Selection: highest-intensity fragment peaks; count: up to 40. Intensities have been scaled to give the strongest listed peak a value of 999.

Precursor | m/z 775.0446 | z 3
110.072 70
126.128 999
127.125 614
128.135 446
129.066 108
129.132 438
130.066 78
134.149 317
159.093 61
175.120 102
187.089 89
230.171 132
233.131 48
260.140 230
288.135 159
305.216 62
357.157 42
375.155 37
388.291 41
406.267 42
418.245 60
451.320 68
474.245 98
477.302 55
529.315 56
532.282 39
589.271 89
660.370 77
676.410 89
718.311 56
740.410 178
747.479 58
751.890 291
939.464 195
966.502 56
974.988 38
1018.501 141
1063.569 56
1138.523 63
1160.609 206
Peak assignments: y1 = 175.120, y5 = 529.315, y7 = 740.410, y9 = 966.502, y10 = 1063.569, y10²⁺ = 532.282, y11 = 1160.609, y14²⁺ = 751.890, y17²⁺ = 939.464, y18²⁺ = 974.988, y19²⁺ = 1018.501, b2 = 288.135, b3-H2O = 357.157, a2 = 260.140, immonium W = 159.093
Peptide matches:
1) TWSAPYDGERPPPEPNPLGSR [99%]
Theoretical neutral mass: 2322.1029 Da | Precursor mass error: +3.9 ppm | Share of listed intensity explained: 30% | Bonds covered: 10 of 20 | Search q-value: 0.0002 | From protein: FHF complex subunit HOOK-interacting protein 1B (Fhip1b, Q3U2I3) | Species: Mus musculus | Neutral mass: 2322.112 Da

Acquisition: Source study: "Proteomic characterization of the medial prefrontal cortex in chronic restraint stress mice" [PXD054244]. The sample was sourced from Mus musculus. Sample conditions: material: medial prefrontal cortex. Digest: trypsin. Instrument of acquisition: Orbitrap Fusion Lumos.